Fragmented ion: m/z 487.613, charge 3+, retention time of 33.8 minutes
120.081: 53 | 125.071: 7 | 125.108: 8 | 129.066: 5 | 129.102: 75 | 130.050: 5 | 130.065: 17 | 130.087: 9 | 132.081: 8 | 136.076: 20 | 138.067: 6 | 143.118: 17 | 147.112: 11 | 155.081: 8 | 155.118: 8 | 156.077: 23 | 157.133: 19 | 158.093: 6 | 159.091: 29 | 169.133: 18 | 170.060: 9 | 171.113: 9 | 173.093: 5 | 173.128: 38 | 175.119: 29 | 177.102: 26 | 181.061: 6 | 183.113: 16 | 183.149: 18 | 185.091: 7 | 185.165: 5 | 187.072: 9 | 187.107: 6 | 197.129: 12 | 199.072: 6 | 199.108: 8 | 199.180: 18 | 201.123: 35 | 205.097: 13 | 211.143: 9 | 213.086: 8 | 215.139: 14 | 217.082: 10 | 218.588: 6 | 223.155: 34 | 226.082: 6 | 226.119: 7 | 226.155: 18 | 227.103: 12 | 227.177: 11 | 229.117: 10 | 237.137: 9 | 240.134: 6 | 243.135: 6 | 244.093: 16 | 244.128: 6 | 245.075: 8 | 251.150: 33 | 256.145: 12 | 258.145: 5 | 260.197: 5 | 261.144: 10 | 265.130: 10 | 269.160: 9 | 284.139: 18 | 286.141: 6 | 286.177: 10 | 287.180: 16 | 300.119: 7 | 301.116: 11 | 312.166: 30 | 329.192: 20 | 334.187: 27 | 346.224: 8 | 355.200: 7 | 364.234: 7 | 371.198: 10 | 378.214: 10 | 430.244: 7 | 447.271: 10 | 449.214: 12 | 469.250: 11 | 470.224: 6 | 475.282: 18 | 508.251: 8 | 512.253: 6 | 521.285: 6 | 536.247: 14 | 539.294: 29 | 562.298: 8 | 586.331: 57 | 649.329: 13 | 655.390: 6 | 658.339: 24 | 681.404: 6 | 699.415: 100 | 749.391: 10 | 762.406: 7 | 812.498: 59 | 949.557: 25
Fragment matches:
m/z 175.119: y1
m/z 329.192: y3
m/z 430.244: y4
m/z 586.331: y6
m/z 699.415: y7
m/z 812.498: y8
m/z 949.557: y9
m/z 475.282: y9^2
m/z 201.123: b2
m/z 649.329: b6
m/z 762.406: b7
m/z 158.093: y1-NH3
m/z 312.166: y3-NH3
m/z 469.250: y5-H2O
m/z 681.404: y7-H2O
m/z 183.113: b2-H2O
m/z 173.128: a2
m/z 240.134: internal VGT-H2O
m/z 258.145: internal VGT
m/z 300.119: internal SDP
m/z 334.187: internal PVH
m/z 355.200: internal VGTP
m/z 364.234: internal HII
m/z 447.271: internal PVHI
m/z 449.214: internal DPVH
Peptide call: LSDPVHIIVGTPGR
Certainty: 0.99
Mods: none; Monoisotopic mass: 1459.8147 Da; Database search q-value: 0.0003; Source protein: ATP-dependent RNA helicase DHH1 (AA0117_g933, A0A177DX41); Protein positions: 164-177; Measured neutral mass: 1459.817 Da; Residues the ladder does not order: L1-S2, D3-V5, V9-G10, P12-G13

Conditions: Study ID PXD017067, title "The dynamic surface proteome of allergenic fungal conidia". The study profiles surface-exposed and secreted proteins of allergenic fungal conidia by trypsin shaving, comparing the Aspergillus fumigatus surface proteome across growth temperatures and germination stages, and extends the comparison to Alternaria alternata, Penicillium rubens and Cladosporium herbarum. Sample details: organism: Alternaria alternata; material: resting conidia. The peptides result from digestion with trypsin. Spectra from Q Exactive.